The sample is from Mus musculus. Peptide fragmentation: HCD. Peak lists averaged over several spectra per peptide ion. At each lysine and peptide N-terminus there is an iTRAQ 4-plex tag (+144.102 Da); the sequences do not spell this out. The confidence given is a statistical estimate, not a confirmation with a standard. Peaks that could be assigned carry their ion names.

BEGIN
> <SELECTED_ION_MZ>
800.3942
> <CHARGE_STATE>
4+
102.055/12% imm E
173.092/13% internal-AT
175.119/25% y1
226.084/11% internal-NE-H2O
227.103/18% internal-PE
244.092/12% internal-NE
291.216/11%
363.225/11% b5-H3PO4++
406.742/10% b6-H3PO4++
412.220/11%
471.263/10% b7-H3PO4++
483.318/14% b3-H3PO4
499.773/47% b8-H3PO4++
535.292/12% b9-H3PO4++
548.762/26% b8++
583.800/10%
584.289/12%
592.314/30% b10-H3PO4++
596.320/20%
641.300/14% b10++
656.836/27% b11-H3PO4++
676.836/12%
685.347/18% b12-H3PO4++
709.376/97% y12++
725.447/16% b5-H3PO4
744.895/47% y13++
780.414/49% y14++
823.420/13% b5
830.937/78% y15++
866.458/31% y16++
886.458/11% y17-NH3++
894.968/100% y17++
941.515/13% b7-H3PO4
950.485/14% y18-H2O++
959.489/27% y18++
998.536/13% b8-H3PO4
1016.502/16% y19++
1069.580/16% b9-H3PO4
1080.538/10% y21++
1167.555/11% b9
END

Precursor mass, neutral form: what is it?
Evaluating 4 × (m/z − 1.00728) gives 3197.548 Da.

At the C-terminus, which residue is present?
The residue is arginine (R).

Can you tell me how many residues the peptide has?
Residue count: 28.

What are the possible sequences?
RLS[Phospho]LESEGANEGATAAPELSALEEAFRR - near certain